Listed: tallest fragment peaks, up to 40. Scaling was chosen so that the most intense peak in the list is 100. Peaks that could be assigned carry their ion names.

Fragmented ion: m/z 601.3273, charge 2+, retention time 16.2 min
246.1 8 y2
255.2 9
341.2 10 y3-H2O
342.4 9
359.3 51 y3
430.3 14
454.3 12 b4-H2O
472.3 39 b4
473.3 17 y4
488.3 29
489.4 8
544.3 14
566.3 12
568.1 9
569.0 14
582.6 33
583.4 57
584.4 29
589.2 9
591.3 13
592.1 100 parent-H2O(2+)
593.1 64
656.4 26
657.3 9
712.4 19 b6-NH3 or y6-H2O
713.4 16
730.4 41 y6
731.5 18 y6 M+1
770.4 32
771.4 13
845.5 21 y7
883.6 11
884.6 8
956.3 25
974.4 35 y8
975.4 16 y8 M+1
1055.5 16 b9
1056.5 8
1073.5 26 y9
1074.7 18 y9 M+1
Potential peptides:
1. KVEDQENIVK, 0.99
Molecular formula: C51H88N14O19 | Calculated mass: 1200.6350 Da | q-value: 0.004 | Residues the ladder does not order: Q5-E6

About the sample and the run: Sample organism: Magallana gigas. The sample: material: gill mitochondria. Enzyme used for proteolysis: trypsin. Fragmentation type: CID. MS2 resolution: low (0.5 m/z tolerance).